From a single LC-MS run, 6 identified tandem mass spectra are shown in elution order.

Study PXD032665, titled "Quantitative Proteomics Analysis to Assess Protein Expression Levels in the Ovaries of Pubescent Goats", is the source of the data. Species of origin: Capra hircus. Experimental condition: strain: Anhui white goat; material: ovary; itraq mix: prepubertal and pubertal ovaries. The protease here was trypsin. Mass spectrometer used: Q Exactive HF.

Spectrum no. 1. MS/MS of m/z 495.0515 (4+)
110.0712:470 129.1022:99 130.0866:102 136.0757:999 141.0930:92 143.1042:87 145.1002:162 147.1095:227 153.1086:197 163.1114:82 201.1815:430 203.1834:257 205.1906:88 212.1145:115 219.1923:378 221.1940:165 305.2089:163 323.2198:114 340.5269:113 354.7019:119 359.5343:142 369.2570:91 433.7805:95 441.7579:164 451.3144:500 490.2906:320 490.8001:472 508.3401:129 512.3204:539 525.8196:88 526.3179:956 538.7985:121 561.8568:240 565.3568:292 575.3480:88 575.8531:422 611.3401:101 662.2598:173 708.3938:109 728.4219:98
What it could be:
1) [+304.2054]-K[+304.2054]EGGAVVYGGK[+304.2054]: 0.99
Identified fragments:
110.0712 470 ?
129.1022 99 ?
130.0866 102 ?
136.0757 999 Imm-Y
141.0930 92 ?
143.1042 87 ?
145.1002 162 ?
147.1095 227 ?
153.1086 197 ?
163.1114 82 ?
201.1815 430 ?
203.1834 257 ?
205.1906 88 ?
212.1145 115 ?
219.1923 378 ?
221.1940 165 ?
305.2089 163 tag ion
323.2198 114 ?
340.5269 113 ?
354.7019 119 ?
359.5343 142 ?
369.2570 91 b(1)^2
433.7805 95 b(2)^2
441.7579 164 ?
451.3144 500 y(1)
490.2906 320 ?
490.8001 472 b(4)^2
508.3401 129 y(2)
512.3204 539 ?
525.8196 88 ?
526.3179 956 b(5)^2
538.7985 121 ?
561.8568 240 ?
565.3568 292 y(3)
575.3480 88 ?
575.8531 422 b(6)^2
611.3401 101 ?
662.2598 173 ?
708.3938 109 ?
728.4219 98 y(4)

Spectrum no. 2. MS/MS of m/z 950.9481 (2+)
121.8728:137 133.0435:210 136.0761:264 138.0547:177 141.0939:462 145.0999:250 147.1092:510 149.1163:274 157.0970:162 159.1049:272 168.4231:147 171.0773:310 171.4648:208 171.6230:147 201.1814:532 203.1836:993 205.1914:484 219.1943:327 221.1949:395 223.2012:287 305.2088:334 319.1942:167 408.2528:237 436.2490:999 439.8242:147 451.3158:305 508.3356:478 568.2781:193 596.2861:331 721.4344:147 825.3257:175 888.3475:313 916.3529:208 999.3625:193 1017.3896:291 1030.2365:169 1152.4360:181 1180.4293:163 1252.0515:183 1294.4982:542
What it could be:
1) [+304.2054]-MC[+57.0215]C[+57.0215]C[+57.0215]TYNVGK[+304.2054]: 0.99
Identified fragments:
121.8728 137 ?
133.0435 210 Imm-C(cam)
136.0761 264 Imm-Y
138.0547 177 ?
141.0939 462 ?
145.0999 250 ?
147.1092 510 ?
149.1163 274 ?
157.0970 162 ?
159.1049 272 ?
168.4231 147 ?
171.0773 310 ?
171.4648 208 ?
171.6230 147 ?
201.1814 532 ?
203.1836 993 ?
205.1914 484 ?
219.1943 327 ?
221.1949 395 ?
223.2012 287 ?
305.2088 334 ?
319.1942 167 ?
408.2528 237 a(1)
436.2490 999 b(1)
439.8242 147 ?
451.3158 305 y(1)
508.3356 478 y(2)
568.2781 193 a(2)
596.2861 331 b(2)
721.4344 147 ?
825.3257 175 ?
888.3475 313 a(4)
916.3529 208 b(4)
999.3625 193 b(5)-H2O
1017.3896 291 b(5)
1030.2365 169 ?
1152.4360 181 ?
1180.4293 163 ?
1252.0515 183 ?
1294.4982 542 b(7)

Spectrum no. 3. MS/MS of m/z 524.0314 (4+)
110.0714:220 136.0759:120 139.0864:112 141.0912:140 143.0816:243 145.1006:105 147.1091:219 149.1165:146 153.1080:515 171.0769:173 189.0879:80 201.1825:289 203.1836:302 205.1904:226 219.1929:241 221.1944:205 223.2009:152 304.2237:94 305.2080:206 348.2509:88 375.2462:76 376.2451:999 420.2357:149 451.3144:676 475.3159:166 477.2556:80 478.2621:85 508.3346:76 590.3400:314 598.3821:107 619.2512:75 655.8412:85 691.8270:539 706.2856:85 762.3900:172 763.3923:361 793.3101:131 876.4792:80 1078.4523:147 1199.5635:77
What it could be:
1) [+304.2054]-AVDSSSMREDLFK[+304.2054]: 0.99
Identified fragments:
110.0714 220 ?
136.0759 120 ?
139.0864 112 ?
141.0912 140 ?
143.0816 243 ?
145.1006 105 ?
147.1091 219 ?
149.1165 146 ?
153.1080 515 ?
171.0769 173 ?
189.0879 80 ?
201.1825 289 ?
203.1836 302 ?
205.1904 226 ?
219.1929 241 ?
221.1944 205 ?
223.2009 152 ?
304.2237 94 ?
305.2080 206 tag ion
348.2509 88 a(1)
375.2462 76 ?
376.2451 999 b(1)
420.2357 149 ?
451.3144 676 y(1)
475.3159 166 b(2)
477.2556 80 ?
478.2621 85 ?
508.3346 76 ?
590.3400 314 b(3)
598.3821 107 y(2)
619.2512 75 ?
655.8412 85 ?
691.8270 539 b(10)^2
706.2856 85 ?
762.3900 172 ?
763.3923 361 ?
793.3101 131 ?
876.4792 80 ?
1078.4523 147 ?
1199.5635 77 ?

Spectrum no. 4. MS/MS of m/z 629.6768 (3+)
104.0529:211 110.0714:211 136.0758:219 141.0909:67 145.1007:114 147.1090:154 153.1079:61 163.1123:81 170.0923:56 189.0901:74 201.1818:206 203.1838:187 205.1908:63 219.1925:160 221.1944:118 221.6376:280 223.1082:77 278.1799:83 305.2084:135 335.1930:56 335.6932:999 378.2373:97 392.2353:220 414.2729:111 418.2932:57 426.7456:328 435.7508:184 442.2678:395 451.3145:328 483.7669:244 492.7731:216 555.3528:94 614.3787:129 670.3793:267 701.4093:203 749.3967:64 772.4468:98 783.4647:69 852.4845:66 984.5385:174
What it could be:
1) [+304.2054]-HLDLSNMASYK[+304.2054]: 0.99
Identified fragments:
104.0529 211 Imm-M
110.0714 211 Imm-H
136.0758 219 Imm-Y
141.0909 67 ?
145.1007 114 ?
147.1090 154 ?
153.1079 61 ?
163.1123 81 ?
170.0923 56 ?
189.0901 74 ?
201.1818 206 ?
203.1838 187 ?
205.1908 63 ?
219.1925 160 ?
221.1944 118 ?
221.6376 280 b(1)^2
223.1082 77 ?
278.1799 83 b(2)^2
305.2084 135 tag ion
335.1930 56 ?
335.6932 999 b(3)^2
378.2373 97 ?
392.2353 220 b(4)^2
414.2729 111 a(1)
418.2932 57 ?
426.7456 328 b(5)-H2O^2
435.7508 184 b(5)^2
442.2678 395 b(1)
451.3145 328 y(1)
483.7669 244 b(6)-H2O^2
492.7731 216 b(6)^2
555.3528 94 b(2)
614.3787 129 y(2)
670.3793 267 b(3)
701.4093 203 y(3)
749.3967 64 ?
772.4468 98 y(4)
783.4647 69 b(4)
852.4845 66 b(5)-H2O
984.5385 174 b(6)

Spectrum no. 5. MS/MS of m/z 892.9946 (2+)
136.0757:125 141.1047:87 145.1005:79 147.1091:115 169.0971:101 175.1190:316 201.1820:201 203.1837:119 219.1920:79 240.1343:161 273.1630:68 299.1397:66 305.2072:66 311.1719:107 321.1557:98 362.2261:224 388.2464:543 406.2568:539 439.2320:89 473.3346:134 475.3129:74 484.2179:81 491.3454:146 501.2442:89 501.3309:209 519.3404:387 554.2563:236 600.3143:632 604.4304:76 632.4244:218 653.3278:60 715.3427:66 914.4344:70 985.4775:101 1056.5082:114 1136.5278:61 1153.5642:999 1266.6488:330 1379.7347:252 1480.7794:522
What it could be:
1) [+304.2054]-TILPAAAQDVYYR: 0.99
Identified fragments:
136.0757 125 Imm-Y
141.1047 87 ?
145.1005 79 ?
147.1091 115 ?
169.0971 101 int(PA)
175.1190 316 y(1)
201.1820 201 ?
203.1837 119 ?
219.1920 79 ?
240.1343 161 int(PAA)
273.1630 68 ?
299.1397 66 ?
305.2072 66 ?
311.1719 107 int(PAAA)
321.1557 98 y(2)-NH3
362.2261 224 ?
388.2464 543 ?
406.2568 539 b(1)
439.2320 89 int(PAAAQ)
473.3346 134 ?
475.3129 74 ?
484.2179 81 y(3)-NH3
491.3454 146 a(2)
501.2442 89 y(3)
501.3309 209 b(2)-H2O
519.3404 387 b(2)
554.2563 236 int(PAAAQD)
600.3143 632 y(4)
604.4304 76 a(3)
632.4244 218 b(3)
653.3278 60 ?
715.3427 66 y(5)
914.4344 70 y(7)
985.4775 101 y(8)
1056.5082 114 y(9)
1136.5278 61 y(10)-NH3
1153.5642 999 y(10)
1266.6488 330 y(11)
1379.7347 252 y(12)
1480.7794 522 ?

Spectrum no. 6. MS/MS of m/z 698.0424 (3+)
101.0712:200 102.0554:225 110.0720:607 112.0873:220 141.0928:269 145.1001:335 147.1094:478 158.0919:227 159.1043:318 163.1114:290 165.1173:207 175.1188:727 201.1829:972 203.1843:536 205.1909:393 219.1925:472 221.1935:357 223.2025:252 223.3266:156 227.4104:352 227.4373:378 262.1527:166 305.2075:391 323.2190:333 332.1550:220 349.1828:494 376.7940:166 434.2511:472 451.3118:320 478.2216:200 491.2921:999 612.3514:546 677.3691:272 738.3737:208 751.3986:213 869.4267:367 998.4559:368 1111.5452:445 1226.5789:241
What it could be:
1) [+304.2054]-EK[+304.2054]DIEMFLESSR: 0.99
Identified fragments:
101.0712 200 ?
102.0554 225 Imm-E
110.0720 607 ?
112.0873 220 Imm-R-NH3
141.0928 269 ?
145.1001 335 ?
147.1094 478 ?
158.0919 227 y(1)-NH3
159.1043 318 ?
163.1114 290 ?
165.1173 207 ?
175.1188 727 y(1)
201.1829 972 ?
203.1843 536 ?
205.1909 393 ?
219.1925 472 ?
221.1935 357 ?
223.2025 252 ?
223.3266 156 ?
227.4104 352 ?
227.4373 378 ?
262.1527 166 y(2)
305.2075 391 ?
323.2190 333 ?
332.1550 220 y(3)-NH3
349.1828 494 y(3)
376.7940 166 ?
434.2511 472 b(1)
451.3118 320 ?
478.2216 200 y(4)
491.2921 999 b(3)^2
612.3514 546 b(5)^2
677.3691 272 ?
738.3737 208 y(6)
751.3986 213 b(7)^2
869.4267 367 y(7)
998.4559 368 y(8)
1111.5452 445 y(9)
1226.5789 241 y(10)